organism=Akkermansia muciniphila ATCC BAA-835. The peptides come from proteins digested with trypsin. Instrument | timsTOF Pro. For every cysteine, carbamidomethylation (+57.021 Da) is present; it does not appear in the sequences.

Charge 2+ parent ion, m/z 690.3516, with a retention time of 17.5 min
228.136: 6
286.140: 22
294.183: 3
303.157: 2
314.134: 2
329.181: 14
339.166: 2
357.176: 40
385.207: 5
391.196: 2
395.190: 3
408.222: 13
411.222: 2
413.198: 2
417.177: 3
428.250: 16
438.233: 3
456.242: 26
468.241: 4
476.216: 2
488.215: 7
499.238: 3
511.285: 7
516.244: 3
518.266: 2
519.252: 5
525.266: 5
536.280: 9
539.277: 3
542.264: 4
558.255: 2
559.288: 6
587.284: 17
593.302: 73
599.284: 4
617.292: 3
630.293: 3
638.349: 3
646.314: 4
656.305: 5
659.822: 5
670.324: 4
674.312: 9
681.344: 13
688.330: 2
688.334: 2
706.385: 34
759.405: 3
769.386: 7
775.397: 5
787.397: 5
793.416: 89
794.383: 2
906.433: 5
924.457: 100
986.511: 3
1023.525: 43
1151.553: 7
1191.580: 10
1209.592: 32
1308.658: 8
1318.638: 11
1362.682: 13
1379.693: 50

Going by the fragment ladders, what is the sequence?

Taking the precursor at m/z 690.3516 with its charge of 2+, we get a neutral mass of 1378.689 Da.

y series, C-terminal residue first, counted from water plus a proton (19.018):
y2 294.183: +275.165 = possibly F + K (order not shown)
y3 408.222: +114.039 = N
y4 536.280: +128.058 = Q
y5 593.302: +57.022 = G
y6 706.385: +113.083 = L/I
y7 793.416: +87.031 = S
y8 924.457: +131.041 = M
y9 1023.525: +99.068 = V
y(n) 1209.592: +186.067 = possibly W, or A + D, or E + G (order not shown)
y(n) 1308.658: +99.066 = V
Interval from the last y ion to the full peptide (MH+): 71.04 = A

Starting from a proton (1.007), the b series reads from the N-terminus:
b(n) 228.136: +227.129 = possibly A + R, or L/I + N, or Q + V (order not shown)
b(n) 357.176: +129.040 = E
b(n) 456.242: +99.066 = V
b(n) 587.284: +131.042 = M
b(n) 674.312: +87.028 = S
b(n) 787.397: +113.085 = L/I

Joining the ladders at b 228.136 and y 1209.592: 57.02 = G

Putting the steps together: AVGEVMSLGQN(275.165 Da). This is not a full sequence. L is written for L/I.

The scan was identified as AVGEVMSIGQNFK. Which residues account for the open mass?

FK weighs 275.163, for the gap of 275.165.
Whole peptide: calculated 1378.691 Da, measured 1378.689.

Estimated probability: 99%
Marked peaks:
294.18  y2
408.22  y3
536.28  y4
593.30  y5
706.39  y6
793.42  y7
924.46  y8
1023.53  y9
1209.59  y11
1308.66  y12
228.14  b3
357.18  b4
456.24  b5
587.28  b6
674.31  b7
787.40  b8
391.20  y3-NH3
518.27  y4-H2O
519.25  y4-NH3
1191.58  y11-H2O
646.31  y12-NH3++
339.17  b4-H2O
438.23  b5-H2O
656.31  b7-H2O
769.39  b8-H2O
329.18  a4
428.25  a5
559.29  a6
759.41  a8
681.34  p-H2O++
1379.69  p
286.14  internal VGE
385.21  internal VGEV
417.18  internal GEVM